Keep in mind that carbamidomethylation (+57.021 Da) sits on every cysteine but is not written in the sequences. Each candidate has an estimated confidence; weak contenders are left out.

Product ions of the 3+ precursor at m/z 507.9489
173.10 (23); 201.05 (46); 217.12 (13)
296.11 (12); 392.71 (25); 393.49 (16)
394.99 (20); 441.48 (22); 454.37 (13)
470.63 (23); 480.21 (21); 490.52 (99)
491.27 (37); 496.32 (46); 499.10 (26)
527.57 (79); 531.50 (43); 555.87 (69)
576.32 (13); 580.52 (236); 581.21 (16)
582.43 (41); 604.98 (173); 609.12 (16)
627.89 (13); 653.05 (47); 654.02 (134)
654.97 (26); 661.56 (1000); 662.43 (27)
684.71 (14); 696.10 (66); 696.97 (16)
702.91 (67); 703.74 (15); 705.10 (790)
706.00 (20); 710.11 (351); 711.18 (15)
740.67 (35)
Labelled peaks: 582.43 -> y4, 710.11 -> y5 +Q, 531.50 -> y8 2+ +HDV, 604.98 -> y9 2+ +F, 661.56 -> y10 2+ +L, 705.10 -> y11 2+ +S, 201.05 -> b2 +LS, 580.52 -> b5-H2O, 173.10 -> a2, 711.18 -> y5 13C
Potential peptides:
- LSLFHDVQQWLK[+8.0142] - 0.99
Modified residues: a heavy SILAC label on K12
Formula: C66[13C]6H108N16[15N]2O18
Calculated monoisotopic mass: 1520.8231 Da
Precursor mass error: +1.2 ppm
Intensity explained: 72%
Bonds covered: 6 of 11
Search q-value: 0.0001

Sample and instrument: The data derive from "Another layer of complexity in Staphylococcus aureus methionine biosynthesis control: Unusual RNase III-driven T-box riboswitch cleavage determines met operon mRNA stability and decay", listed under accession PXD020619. Sample from Staphylococcus aureus subsp. aureus str. Newman. The proteins had been digested by trypsin. The peptide ions were fragmented by CID. The fragment scans are low resolution (about ±0.5 m/z).